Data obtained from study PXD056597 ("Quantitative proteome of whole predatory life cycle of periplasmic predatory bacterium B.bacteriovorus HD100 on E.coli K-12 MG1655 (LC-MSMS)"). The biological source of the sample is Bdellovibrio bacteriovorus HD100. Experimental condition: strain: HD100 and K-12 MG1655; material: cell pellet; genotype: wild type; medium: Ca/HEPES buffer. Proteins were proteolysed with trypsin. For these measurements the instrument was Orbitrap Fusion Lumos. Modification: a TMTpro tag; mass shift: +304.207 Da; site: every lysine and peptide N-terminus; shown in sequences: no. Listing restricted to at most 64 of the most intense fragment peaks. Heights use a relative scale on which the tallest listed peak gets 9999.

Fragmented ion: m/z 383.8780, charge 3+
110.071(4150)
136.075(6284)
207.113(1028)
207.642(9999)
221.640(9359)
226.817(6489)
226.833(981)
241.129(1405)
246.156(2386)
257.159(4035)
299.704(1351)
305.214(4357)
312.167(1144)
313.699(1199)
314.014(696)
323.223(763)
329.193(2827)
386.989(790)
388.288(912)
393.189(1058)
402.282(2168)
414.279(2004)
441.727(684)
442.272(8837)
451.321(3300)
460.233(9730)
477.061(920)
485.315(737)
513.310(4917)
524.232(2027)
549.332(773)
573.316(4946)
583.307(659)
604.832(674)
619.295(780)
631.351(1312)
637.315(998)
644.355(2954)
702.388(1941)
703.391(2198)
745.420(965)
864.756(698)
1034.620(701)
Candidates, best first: {"HALMAM[+15.9949]R": "95%"}
Modifications: oxidation on M6
Elemental formula: C42[13C]7H85N13[15N]2O12S2
Mass error: +0.2 ppm
Cleavages seen: 4 of 6
From protein: Tryptophan 2,3-dioxygenase (kynA, Q6MM37)
Taxon: Bdellovibrio bacteriovorus
Stretches of unproven order: A5-R7
Annotation: 110.071 is immonium H, 221.640 is b1++, 257.159 is b2++, 305.214 is whole tag, 313.699 is b3++, 329.193 is y3-CH4SO, 393.189 is y3, 414.279 is a1, 442.272 is b1, 460.233 is y4-CH4SO, 485.315 is a2, 513.310 is b2, 524.232 is y4, 573.316 is y5-CH4SO, 637.315 is y5, 644.355 is y6-CH4SO